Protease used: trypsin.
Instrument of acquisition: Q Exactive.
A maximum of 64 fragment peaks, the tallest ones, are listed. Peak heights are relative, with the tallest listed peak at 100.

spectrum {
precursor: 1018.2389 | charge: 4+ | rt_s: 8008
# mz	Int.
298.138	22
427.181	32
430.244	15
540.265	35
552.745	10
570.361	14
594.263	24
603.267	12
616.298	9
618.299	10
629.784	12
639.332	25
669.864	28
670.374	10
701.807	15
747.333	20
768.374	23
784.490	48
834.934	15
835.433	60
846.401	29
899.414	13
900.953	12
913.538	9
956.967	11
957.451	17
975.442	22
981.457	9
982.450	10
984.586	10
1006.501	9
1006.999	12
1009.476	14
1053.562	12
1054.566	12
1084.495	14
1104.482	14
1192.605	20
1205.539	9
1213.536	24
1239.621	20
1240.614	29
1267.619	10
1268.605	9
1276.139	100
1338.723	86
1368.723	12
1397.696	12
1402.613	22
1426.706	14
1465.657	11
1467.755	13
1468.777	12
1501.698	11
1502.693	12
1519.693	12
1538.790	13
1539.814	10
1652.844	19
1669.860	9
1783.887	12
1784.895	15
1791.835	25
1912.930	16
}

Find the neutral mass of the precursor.
4068.926 Da, calculated as (m/z − 1.00728) × 4.

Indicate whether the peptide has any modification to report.
No modification to report.

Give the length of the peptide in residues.
37 residues long.

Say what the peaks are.
m/z 298.138: internal PAE
m/z 427.181: internal PAEE
m/z 540.265: internal PAEEL
m/z 552.745: b9²⁺
m/z 594.263: b10-H2O²⁺
m/z 603.267: b10²⁺
m/z 629.784: b11-H2O²⁺
m/z 639.332: internal PAEELV
m/z 669.864: y12²⁺
m/z 701.807: b13-H2O²⁺
m/z 747.333: b6
m/z 784.490: y7
m/z 846.401: b7
m/z 913.538: y8
m/z 956.967: y17²⁺
m/z 975.442: b8
m/z 1006.501: y18²⁺
m/z 1006.999: y18²⁺ M+1
m/z 1104.482: b9
m/z 1205.539: b10
m/z 1267.619: y23-NH3²⁺
m/z 1276.139: y23²⁺
m/z 1338.723: y12
m/z 1397.696: y26²⁺
m/z 1402.613: b13-H2O
m/z 1467.755: y13
m/z 1501.698: b14-H2O
m/z 1502.693: b14-H2O M+1
m/z 1519.693: b14
m/z 1538.790: y14
m/z 1652.844: y15
m/z 1783.887: y16
m/z 1784.895: y16 M+1
m/z 1791.835: b33²⁺
m/z 1912.930: y17

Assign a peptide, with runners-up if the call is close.
TEQKMEVEETAGSVPAEELVEMNAEPQEAEPAKELVK (99%)

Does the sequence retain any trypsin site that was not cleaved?
Cleavage was missed after K4 and K33, for a total of 2.

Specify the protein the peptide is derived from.
A-kinase anchoring protein 12 (AKAP12, F7FKM0, Macaca mulatta), residues 429 to 465; the same sequence is also encoded elsewhere (other genes: 1).

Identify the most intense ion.
That's y23²⁺ at m/z 1276.139, in other words the last 23 residues (PAEELVEMNAEPQEAEPAKELVK), charge 2+.

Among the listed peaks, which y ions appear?
y7, y8, y12, y13, y14, y15, y16, y17, y18, y23 and y26.